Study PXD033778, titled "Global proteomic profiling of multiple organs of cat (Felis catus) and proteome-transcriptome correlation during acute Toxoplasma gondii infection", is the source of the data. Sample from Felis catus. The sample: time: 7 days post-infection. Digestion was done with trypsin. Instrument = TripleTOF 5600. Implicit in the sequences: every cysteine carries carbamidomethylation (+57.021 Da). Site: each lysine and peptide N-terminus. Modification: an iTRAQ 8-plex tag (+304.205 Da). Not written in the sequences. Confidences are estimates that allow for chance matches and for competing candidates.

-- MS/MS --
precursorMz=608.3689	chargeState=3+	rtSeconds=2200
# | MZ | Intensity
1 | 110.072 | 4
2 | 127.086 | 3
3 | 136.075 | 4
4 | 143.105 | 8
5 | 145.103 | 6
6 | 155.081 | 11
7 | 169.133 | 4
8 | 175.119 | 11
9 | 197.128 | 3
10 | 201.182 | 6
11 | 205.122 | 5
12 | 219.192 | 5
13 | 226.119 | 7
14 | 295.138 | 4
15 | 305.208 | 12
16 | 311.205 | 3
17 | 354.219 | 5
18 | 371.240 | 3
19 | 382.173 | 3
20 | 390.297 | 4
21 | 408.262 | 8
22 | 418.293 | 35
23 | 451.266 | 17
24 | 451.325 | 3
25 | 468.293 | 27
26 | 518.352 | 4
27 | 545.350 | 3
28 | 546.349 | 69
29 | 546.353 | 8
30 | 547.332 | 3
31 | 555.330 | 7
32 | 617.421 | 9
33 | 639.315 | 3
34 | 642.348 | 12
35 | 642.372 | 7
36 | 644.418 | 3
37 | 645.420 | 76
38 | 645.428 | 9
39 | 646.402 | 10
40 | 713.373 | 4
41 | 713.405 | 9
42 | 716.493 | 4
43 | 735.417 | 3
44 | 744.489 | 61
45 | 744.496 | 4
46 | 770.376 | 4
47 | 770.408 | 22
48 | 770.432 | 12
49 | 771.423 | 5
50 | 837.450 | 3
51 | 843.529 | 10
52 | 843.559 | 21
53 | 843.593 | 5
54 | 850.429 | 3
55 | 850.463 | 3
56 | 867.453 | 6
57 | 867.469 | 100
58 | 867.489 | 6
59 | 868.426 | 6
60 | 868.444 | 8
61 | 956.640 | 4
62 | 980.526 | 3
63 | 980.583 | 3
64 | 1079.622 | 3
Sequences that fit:
- IQVVVLPGASSPPVR, 99%
Modifications: only the fixed ones; Monoisotopic mass: 1822.0983 Da; Precursor mass error: -7.4 ppm; Bond coverage: 13 of 14; Source protein: Heparan sulfate proteoglycan 2 (HSPG2, A0ABI8AJX6); Protein's organism: Felis catus; Neutral mass: 1822.085 Da; Order taken from the database: P13-V14
Explained peaks:
y9: 867.469
b3: 645.420
b4: 744.489
b1: 418.293
y4: 468.293
y8: 770.408
b5: 843.559
y4-NH3: 451.266
y6: 642.348
int. PG: 155.081
y1: 175.119
a3: 617.421
y7: 713.405
b2: 546.353
y5: 555.330
int. PGA: 226.119
y3-NH3: 354.219
a1: 390.297
a2: 518.352
a4: 716.493
b6: 956.640
int. PV-CO: 169.133
int. PV: 197.128
y9-NH3: 850.429
y11: 1079.622
int. PG-CO: 127.086
y3: 371.240